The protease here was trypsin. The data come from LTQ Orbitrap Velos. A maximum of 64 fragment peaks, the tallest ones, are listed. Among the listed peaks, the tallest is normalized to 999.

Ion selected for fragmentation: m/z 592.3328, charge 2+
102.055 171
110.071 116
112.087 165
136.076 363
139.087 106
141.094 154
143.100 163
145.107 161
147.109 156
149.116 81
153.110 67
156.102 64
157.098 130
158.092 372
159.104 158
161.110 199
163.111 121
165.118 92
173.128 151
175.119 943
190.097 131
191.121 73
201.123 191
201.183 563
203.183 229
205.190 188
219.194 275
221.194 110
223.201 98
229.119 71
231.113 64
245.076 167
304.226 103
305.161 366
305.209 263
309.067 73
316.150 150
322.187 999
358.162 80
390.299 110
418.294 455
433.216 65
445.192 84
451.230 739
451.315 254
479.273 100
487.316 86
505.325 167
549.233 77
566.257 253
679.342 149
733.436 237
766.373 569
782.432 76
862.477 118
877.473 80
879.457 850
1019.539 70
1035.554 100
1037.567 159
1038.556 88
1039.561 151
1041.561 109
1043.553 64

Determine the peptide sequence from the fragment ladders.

In neutral form, the 2+ precursor at m/z 592.3328 has a mass of 1182.651 Da.

The y-ion series, read from the C-terminus, with a start of 19.018 (water plus a proton):
y1 175.119: +156.101 = R
y2 322.187: +147.068 = F
y3 451.230: +129.043 = E
y4 566.257: +115.027 = D
y5 679.342: +113.085 = L/I
y6 766.373: +87.031 = S
Difference between MH+ and the last y ion: 417.29 = L/I with the terminal +304.21

Take a proton (1.007) as the start and read the b series from the N-terminus:
b1 418.294: +417.287 = L/I with the terminal +304.21
b2 505.325: +87.031 = S
b4 733.436: +228.111 = a gap that fits D + L/I, or E + V, or M + P (order open)
b5 862.477: +129.041 = E
Gap from the last b ion to MH+ - H2O: 303.17 = a gap that fits F + R (order open)

Record: peptide (+304.21)-ISLDEFR, matched; mass 1182.655 Da, calculated. The ladders do not distinguish L from I.

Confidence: firm
Explained peaks:
- 322.187: y2
- 175.119: y1
- 451.230: y3
- 766.373: y6
- 418.294: b1
- 158.092: y1-NH3
- 305.161: y2-NH3
- 566.257: y4
- 733.436: b4
- 201.123: internal-SL
- 102.055: imm. E
- 505.325: b2
- 245.076: internal-DE
- 112.087: imm. R-NH3
- 173.128: internal-SL-CO
- 316.150: internal-SLD
- 679.342: y5
- 862.477: b5
- 390.299: a1
- 487.316: b2-H2O
- 445.192: internal-SLDE
- 358.162: internal-LDE
- 549.233: y4-NH3
- 229.119: internal-LD
- 433.216: y3-H2O